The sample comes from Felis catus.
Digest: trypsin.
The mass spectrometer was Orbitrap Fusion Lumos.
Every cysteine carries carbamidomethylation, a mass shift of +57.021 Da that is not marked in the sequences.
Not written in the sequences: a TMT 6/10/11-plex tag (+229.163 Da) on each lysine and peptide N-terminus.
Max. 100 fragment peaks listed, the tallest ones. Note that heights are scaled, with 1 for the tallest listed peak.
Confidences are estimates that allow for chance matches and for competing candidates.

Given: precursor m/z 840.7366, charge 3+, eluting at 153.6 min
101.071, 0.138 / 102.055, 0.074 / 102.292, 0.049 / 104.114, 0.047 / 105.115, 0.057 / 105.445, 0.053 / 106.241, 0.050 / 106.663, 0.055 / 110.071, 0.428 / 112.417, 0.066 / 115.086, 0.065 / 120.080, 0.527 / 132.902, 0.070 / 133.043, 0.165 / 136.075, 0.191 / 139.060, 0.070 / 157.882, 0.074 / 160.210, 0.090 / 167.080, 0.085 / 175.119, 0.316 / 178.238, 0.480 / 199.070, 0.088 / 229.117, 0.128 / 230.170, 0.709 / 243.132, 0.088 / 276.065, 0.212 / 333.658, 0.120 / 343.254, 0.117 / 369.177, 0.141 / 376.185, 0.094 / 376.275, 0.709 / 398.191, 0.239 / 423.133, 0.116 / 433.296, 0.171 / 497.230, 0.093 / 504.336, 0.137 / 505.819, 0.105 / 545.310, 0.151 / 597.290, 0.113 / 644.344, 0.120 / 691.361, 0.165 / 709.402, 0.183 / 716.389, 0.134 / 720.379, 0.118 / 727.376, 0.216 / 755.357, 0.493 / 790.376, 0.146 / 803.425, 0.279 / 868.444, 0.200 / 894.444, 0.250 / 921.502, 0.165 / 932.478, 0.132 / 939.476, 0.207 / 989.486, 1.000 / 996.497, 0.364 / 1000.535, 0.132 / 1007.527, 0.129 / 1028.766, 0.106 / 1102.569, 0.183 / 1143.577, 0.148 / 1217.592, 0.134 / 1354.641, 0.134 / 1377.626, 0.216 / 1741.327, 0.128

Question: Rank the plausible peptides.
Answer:
* GM(ox)YSALAGFCDIGESLEEAVR: 99%

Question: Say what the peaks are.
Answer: 102.055: imm(E); 120.080: imm(F); 133.043: imm(C(cam)); 136.075: imm(Y); 175.119: y1; 230.170: intact tag; 423.133: int FCD; 597.290: b3; 691.361: b5-CH4SO; 716.389: y6; 755.357: b5; 803.425: y7; 868.444: b6; 932.478: y8; 939.476: b7; 989.486: y9; 996.497: b8; 1102.569: y10; 1143.577: b9; 1217.592: y11; 1377.626: y12

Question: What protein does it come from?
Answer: NAD(+) diphosphatase (NUDT13, A0ABI7ZQ66), residues 223 to 243.

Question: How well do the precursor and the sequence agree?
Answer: Against the calculated m/z of 840.7364, the error is +0.2 ppm.

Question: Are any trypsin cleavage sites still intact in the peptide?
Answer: Zero.

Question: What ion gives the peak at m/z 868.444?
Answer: For m/z 868.444, the assignment is b6: the first 6 residues (GMYSAL), charge 1+.